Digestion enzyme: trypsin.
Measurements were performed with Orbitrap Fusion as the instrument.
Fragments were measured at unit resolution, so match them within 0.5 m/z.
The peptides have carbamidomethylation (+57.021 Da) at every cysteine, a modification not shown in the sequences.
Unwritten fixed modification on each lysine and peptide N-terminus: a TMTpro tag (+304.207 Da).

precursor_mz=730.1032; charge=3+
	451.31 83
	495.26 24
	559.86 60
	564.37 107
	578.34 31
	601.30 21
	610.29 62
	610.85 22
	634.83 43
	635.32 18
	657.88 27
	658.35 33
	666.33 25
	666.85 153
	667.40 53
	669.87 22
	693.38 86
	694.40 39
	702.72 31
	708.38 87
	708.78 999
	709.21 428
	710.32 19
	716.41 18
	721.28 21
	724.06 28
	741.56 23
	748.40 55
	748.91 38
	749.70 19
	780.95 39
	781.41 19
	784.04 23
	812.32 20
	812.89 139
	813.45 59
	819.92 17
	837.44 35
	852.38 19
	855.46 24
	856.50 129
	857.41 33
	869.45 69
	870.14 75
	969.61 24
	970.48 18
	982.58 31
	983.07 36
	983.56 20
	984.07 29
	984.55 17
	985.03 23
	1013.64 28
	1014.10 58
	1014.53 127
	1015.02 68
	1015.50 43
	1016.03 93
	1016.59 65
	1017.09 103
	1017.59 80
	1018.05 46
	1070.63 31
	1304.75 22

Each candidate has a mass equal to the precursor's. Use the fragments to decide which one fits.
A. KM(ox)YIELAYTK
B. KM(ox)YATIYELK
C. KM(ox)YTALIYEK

(B)
The counts of b and y ions that match are 3 for A, 13 for B and 7 for C.

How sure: 0.99
Annotated peaks: 709.21 is a1, 666.85 is b6 2+, 812.89 is b8 2+, 856.50 is y4, 564.37 is y2, 693.38 is y3, 451.31 is y1, 869.45 is b9 2+, 610.29 is b5 2+, 748.40 is b7 2+, 694.40 is y3 13C, 857.41 is y4 13C, 1070.63 is y6, 969.61 is y5, 1304.75 is y8, 970.48 is y5 13C